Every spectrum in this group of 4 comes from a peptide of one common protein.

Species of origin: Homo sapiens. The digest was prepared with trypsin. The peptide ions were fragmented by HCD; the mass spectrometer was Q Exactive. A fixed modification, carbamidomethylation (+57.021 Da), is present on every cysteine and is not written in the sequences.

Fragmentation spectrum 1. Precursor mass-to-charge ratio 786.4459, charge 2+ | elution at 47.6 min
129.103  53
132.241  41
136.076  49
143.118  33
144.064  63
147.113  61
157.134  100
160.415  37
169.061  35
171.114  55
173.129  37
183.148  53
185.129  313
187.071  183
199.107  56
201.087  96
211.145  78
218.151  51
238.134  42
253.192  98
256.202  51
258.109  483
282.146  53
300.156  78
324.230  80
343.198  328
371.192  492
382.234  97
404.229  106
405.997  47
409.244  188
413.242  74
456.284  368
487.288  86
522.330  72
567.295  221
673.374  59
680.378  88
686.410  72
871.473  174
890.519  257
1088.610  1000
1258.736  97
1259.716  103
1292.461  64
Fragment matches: y1 = 147.11, y2 = 218.15, y3 = 404.23, y4 = 567.30, y5 = 680.38, y7 = 890.52, y9 = 1088.61, y11 = 1258.74, b2 = 185.13, b4 = 371.19, y1-18 = 129.10, y8-18^2 = 487.29, a2 = 157.13, a4 = 343.20, int. GL-28 = 143.12, int. EG-18 = 169.06, int. GL = 171.11, int. LP-28 = 183.15, int. EG = 187.07, int. PT = 199.11, int. AE = 201.09, int. LP = 211.15, int. AEG = 258.11, int. EGL-18 = 282.15, int. EGL = 300.16, int. PII = 324.23, int. LPTP = 409.24, int. PTPII = 522.33, int. PIIYW = 673.37, imm Y = 136.08
Leading candidate: IAEGLPTPIIYWAK
Assignment confidence: confident, 99%
Close rivals: -

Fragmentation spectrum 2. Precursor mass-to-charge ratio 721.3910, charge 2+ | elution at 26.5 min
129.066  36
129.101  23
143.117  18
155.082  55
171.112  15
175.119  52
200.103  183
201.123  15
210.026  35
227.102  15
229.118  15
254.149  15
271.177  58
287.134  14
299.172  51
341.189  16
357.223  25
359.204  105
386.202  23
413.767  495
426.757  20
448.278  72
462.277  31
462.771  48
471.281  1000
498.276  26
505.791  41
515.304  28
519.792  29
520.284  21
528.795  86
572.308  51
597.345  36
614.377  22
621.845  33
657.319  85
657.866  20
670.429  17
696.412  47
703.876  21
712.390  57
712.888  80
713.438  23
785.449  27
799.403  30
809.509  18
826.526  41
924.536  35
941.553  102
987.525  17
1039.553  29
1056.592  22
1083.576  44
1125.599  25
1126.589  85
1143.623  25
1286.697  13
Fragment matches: y1 = 175.12, y3 = 359.20, y4 = 515.30, y5 = 614.38, y6 = 713.44, y7 = 826.53, y7^2 = 413.77, y8 = 941.55, y8^2 = 471.28, y9^2 = 528.80, y10 = 1143.62, y10^2 = 572.31, y11^2 = 621.85, b2 = 129.07, b3 = 200.10, b4 = 299.17, b5 = 386.20, b11 = 1083.58, y4-17 = 498.28, y5-17 = 597.35, y6-17 = 696.41, y8-18^2 = 462.28, y8-17^2 = 462.77, y9-17 = 1039.55, y9-18^2 = 519.79, y9-17^2 = 520.28, y10-18 = 1125.60, y10-17 = 1126.59, a4 = 271.18, precursor-18^2 = 712.39, int. AV-28 = 143.12, int. AV = 171.11, int. N(+0.98)I-28 = 201.12, int. N(+0.98)I = 229.12, precursor-18^2 13C = 712.89
Leading candidate: GAAVSN(+0.98)N(+0.98)IVVRPSR
Assignment confidence: confident, 99%
Close rivals: -

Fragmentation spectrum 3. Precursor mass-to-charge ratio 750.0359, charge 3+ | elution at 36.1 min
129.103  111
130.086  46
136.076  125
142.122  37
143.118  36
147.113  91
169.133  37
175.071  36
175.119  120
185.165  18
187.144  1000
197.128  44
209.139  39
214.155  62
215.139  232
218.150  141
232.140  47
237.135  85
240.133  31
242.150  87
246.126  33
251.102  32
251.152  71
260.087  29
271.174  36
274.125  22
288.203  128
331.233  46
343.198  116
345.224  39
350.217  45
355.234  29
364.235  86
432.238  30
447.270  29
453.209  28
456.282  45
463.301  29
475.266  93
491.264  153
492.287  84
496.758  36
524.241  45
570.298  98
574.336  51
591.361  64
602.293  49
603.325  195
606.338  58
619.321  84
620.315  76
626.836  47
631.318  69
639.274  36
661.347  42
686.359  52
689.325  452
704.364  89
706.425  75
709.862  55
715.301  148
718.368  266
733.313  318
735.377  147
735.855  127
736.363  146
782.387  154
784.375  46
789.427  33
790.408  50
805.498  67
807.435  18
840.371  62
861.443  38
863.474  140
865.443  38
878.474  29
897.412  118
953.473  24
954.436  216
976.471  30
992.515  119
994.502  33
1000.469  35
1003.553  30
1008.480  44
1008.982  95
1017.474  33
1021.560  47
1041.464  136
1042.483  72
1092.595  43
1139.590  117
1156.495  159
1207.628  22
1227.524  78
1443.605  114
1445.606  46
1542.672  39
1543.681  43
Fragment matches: y1 = 147.11, y2 = 218.15, y3 = 331.23, y4 = 491.26, y5 = 619.32, y6 = 782.39, y7 = 897.41, y8 = 954.44, y9 = 1041.46, y10 = 1156.50, y11 = 1227.52, y13 = 1443.61, y14 = 1542.67, y15^2 = 840.37, y18^2 = 1017.47, b2 = 215.14, b3 = 343.20, b4 = 456.28, b6 = 706.43, b7 = 805.50, b9 = 1021.56, b10 = 1092.60, b11 = 1207.63, y1-18 = 129.10, y1-17 = 130.09, y5-17 = 602.29, y18-18^2 = 1008.48, y18-17^2 = 1008.98, b2-18 = 197.13, b9-18 = 1003.55, b19-18^2 = 1042.48, a2 = 187.14, int. HV-28 = 209.14, int. LQ-28 = 214.16, int. HV = 237.14, int. LQ = 242.15, int. CI-28 = 246.13, int. IH = 251.15, int. DSG = 260.09, int. CI = 274.13, int. IHV = 350.22, int. LQI = 355.23, int. IIH = 364.24, int. HVSE = 453.21, int. IIHV = 463.30, imm Y = 136.08, y14 13C = 1543.68
Leading candidate: TLQIIHVSEADSGN(+0.98)YQCIAK
Assignment confidence: confident, 99%
Close rivals: -

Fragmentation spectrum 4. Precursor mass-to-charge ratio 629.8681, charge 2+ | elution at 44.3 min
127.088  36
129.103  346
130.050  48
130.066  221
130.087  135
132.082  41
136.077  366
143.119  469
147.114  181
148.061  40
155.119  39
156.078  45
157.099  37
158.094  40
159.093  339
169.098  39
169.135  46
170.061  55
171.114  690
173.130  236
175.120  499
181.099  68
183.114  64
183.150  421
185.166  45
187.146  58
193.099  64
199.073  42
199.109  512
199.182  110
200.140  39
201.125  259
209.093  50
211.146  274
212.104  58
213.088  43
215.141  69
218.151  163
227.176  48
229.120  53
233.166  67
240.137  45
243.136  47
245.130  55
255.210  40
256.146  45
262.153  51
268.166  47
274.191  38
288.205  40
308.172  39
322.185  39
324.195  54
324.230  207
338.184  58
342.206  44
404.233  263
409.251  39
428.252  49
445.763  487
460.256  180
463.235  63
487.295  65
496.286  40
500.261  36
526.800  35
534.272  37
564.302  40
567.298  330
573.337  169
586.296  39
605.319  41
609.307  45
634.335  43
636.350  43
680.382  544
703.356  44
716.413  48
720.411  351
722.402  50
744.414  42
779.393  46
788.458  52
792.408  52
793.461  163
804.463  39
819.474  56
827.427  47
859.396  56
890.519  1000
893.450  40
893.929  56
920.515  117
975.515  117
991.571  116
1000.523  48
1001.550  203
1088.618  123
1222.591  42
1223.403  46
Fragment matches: y1 = 147.11, y2 = 218.15, y3 = 404.23, y4 = 567.30, y5 = 680.38, y6 = 793.46, y7 = 890.52, y7^2 = 445.76, y8 = 991.57, y8^2 = 496.29, y9 = 1088.62, b2 = 171.11, b3 = 268.17, y1-18 = 129.10, y1-17 = 130.09, y2-18 = 200.14, y2-17 = 201.13, a2 = 143.12, int. PT-18 = 181.10, int. LP-28 = 183.15, int. PT = 199.11, int. II-28 = 199.18, int. LP = 211.15, int. II = 227.18, int. PII = 324.23, int. IYW = 463.24, int. PIIY = 487.30, int. IYWA = 534.27, int. PIIYWA = 744.41, imm Y = 136.08, imm W = 159.09
Leading candidate: GLPTPIIYWAK
Assignment confidence: confident, 99%
Close rivals: -

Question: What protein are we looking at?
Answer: Neuronal cell adhesion molecule (NRCAM, Q92823).

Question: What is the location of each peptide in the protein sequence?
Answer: GAAVSNNIVVRPSR (130-143), IAEGLPTPIIYWAK (293-306), GLPTPIIYWAK (296-306), TLQIIHVSEADSGNYQCIAK (324-343).

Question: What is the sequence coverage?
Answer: Sequence coverage is 4% (48 of 1304 residues).